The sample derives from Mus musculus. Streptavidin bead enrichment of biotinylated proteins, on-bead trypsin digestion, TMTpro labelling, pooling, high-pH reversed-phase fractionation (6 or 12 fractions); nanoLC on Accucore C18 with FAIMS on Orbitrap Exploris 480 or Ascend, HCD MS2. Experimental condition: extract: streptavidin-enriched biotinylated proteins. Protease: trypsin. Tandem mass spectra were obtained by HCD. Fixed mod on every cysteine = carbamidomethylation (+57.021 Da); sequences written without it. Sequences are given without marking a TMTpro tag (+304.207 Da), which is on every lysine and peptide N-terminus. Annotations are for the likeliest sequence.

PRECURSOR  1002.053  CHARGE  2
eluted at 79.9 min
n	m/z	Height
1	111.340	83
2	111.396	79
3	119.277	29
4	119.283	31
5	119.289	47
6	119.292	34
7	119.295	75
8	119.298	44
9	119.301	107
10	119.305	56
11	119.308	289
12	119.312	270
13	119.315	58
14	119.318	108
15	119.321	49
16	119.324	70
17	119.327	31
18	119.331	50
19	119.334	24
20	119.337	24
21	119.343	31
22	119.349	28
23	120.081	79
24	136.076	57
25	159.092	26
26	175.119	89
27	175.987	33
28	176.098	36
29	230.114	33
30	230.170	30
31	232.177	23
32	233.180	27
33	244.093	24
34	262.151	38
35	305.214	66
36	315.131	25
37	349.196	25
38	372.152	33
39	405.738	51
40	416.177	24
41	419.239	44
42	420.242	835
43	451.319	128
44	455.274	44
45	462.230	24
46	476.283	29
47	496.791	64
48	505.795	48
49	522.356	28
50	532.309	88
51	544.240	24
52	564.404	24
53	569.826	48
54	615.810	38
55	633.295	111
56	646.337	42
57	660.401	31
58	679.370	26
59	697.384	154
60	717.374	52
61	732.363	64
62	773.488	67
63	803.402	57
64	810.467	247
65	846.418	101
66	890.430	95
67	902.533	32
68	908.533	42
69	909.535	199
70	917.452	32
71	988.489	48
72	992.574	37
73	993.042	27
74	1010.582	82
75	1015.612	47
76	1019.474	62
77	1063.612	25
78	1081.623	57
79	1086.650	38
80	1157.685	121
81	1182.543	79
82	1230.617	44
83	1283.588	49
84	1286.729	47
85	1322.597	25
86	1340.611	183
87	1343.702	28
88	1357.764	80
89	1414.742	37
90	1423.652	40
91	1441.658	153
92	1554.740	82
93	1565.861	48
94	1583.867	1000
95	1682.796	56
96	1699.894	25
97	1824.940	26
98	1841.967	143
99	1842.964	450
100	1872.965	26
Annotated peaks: 175.119 [y1 +R], 476.283 [y4 +SIT], 660.401 [y6 +AL], 773.488 [y7 +L], 902.533 [y8 +E], 1015.612 [y9 +L], 1086.650 [y10 +A], 1157.685 [y11 +A], 1286.729 [y12 +E], 1357.764 [y13 +A], 1583.867 [y15 +PE], 420.242 [b1 +D], 646.337 [b3 +PE], 717.374 [b4 +A], 846.418 [b5 +E], 917.452 [b6 +A], 988.489 [b7 +A], 1230.617 [b9 +LE], 1343.702 [b10 +L], 1414.742 [b11 +A], 1565.861 [y15-H2O], 993.042 [precursor-H2O++], 305.214 [intact tag]
Top hit: DPEAEAALELALSITR
Estimated confidence: 0.99
Modifications: only the fixed ones
Theoretical neutral mass: 2002.0907 Da
Intensity explained: 35%
Backbone bonds with an ion: 12 of 15
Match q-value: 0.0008
Observed mass: 2002.091 Da
Residues whose order the peaks leave open: P2-E3, S13-T15